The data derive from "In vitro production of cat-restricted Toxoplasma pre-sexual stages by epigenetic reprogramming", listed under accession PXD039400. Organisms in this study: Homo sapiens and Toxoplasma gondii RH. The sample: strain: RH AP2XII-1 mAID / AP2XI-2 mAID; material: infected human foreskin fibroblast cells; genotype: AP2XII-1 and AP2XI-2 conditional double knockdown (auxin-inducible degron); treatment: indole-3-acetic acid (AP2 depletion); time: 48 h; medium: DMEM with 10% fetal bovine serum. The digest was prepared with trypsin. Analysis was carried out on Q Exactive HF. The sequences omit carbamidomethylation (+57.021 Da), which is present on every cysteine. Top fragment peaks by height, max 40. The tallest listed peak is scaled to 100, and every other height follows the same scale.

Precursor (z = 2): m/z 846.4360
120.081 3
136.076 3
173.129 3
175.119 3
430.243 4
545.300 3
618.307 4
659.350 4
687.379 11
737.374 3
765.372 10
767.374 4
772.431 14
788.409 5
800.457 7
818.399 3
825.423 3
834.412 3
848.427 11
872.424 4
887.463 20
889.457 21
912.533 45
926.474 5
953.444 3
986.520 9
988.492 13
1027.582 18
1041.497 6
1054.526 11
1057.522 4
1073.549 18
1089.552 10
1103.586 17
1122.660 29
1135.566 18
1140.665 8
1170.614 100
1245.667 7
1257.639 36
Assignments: {"y1 +R": 175.119, "y5": 545.300, "y6 +N": 659.350, "y7 +L": 772.431, "y8 +D": 887.463, "y9 +V": 986.520, "y10 +S": 1073.549, "y11 +P": 1170.614, "y12 +S": 1257.639, "y14-H2O^2": 737.374, "a2": 173.129, "F immonium": 120.081}
Best match: SLSFSPSVDLNALADR [99%]
Modifications: none | Chemical formula: C73H118N20O26 | Calculated monoisotopic mass: 1690.8526 Da | Precursor error: +2.9 ppm | From protein: ATPase, AAA family domain-containing protein (BN1205_024870, A0A0F7UXP4) | Observed mass: 1690.857 Da | Order not fixed by the main ion series: S1-F4, A12-D15